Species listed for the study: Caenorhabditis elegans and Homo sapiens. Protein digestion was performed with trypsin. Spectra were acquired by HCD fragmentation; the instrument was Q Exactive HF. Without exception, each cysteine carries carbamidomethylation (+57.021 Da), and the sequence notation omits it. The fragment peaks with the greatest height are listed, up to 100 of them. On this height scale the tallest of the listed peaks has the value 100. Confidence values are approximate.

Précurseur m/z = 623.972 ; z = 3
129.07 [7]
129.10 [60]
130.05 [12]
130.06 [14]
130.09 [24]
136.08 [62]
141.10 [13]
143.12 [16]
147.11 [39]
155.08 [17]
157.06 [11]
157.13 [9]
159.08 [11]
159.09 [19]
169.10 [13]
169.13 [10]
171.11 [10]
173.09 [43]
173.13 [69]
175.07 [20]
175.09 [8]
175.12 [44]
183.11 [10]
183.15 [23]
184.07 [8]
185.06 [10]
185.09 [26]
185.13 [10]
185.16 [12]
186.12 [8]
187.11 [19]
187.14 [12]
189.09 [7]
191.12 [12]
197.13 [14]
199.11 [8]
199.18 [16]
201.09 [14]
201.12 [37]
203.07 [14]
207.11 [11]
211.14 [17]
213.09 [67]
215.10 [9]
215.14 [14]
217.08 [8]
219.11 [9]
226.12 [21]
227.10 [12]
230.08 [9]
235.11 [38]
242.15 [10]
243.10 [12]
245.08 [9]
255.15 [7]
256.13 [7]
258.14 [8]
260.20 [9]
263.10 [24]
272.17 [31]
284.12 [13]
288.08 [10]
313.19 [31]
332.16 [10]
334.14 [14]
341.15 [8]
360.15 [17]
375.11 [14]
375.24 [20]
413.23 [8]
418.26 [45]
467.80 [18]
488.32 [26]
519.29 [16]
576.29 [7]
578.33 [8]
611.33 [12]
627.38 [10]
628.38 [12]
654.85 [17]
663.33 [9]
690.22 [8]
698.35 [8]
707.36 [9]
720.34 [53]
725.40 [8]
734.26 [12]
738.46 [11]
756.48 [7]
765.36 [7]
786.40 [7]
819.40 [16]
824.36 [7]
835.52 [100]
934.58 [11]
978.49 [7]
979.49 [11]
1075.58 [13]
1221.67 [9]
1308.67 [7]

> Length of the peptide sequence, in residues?
Length: 17 residues.

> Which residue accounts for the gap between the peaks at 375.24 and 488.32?
Peak-to-peak difference 113.08; matches leucine or isoleucine (L/I), residue mass 113.08.

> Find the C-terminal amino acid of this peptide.
Arginine, symbol R.

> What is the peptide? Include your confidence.
DSPDFSGN(deam)DVPLHLSIR
Conf.: 95%
Alternative assignments: -

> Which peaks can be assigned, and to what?
a2: 175.07
y1: 175.12
b2-H2O: 185.06
b2: 203.07
internal GN(deam)D: 288.08
y5^2: 313.19
internal PDF: 360.15
internal SGN(deam)D: 375.11
y3: 375.24
y7^2: 418.26
y8^2: 467.80
y4: 488.32
y11^2: 611.33
y12^2: 654.85
y6: 738.46
y7: 835.52
y8: 934.58
y11: 1221.67

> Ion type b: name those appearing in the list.
b2.

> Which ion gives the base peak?
m/z 835.52, ion y7, the last 7 residues (PLHLSIR), charge 1+.

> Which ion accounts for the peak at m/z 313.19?
m/z 313.19 is assigned as y5^2, that is, the last 5 residues (HLSIR), charge 2+.

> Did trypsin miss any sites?
No, none.